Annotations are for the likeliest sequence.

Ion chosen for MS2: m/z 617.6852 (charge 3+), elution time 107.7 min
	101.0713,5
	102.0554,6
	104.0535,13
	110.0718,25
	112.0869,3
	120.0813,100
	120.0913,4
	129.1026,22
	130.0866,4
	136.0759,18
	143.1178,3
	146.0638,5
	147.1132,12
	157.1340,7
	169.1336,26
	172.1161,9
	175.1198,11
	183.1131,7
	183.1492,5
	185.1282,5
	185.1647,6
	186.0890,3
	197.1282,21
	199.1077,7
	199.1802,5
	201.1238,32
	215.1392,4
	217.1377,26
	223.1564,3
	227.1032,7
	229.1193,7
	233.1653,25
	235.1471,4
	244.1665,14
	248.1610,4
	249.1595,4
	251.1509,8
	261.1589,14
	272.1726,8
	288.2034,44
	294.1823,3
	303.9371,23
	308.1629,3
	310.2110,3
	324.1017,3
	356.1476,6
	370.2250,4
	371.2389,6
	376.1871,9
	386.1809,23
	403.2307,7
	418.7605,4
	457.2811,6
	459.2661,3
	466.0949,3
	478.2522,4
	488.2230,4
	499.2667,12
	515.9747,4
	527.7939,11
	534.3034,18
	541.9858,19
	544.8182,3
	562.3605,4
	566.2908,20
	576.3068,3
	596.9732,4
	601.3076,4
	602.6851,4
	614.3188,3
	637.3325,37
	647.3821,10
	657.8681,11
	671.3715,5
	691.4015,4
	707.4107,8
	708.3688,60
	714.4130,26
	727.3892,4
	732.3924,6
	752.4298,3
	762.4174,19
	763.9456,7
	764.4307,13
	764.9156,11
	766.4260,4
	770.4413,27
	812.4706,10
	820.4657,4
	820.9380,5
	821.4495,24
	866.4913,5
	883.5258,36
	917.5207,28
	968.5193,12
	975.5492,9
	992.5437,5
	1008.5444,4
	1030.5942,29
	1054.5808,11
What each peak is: R-NH3 immonium at 112.0869 | F immonium at 120.0813 | Y immonium at 136.0759 | b_3-H2O 2+ at 169.1336 | y_1 at 175.1198 | y_2 at 288.2034 | y_3 at 403.2307 | y_4 at 566.2908 | y_5 at 637.3325 | b_6 at 671.3715 | y_6 at 708.3688 | b_7-H2O at 752.4298 | b_7 at 770.4413 | y_7 at 821.4495 | b_8-NH3 at 866.4913 | b_8 at 883.5258 | y_8 at 968.5193 | b_9 at 1030.5942
ID: KLLNDSVLFLAAYDLR 99%
PTMs: none; Monoisotopic mass: 1850.0302 Da; Mass error: +1.9 ppm; Backbone bonds with an ion: 10 of 15; Observed mass: 1850.034 Da; Residues the ladder does not order: K1-S6

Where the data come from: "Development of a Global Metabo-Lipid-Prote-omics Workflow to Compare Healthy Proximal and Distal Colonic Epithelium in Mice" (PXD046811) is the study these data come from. Organism(s): Mus musculus. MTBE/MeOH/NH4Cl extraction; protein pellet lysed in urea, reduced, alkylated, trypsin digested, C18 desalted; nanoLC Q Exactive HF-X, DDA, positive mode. Sample details: genotype: wild type; health: healthy. Peptides were generated by digestion with trypsin. Instrument and fragmentation method: Q Exactive HF-X, HCD.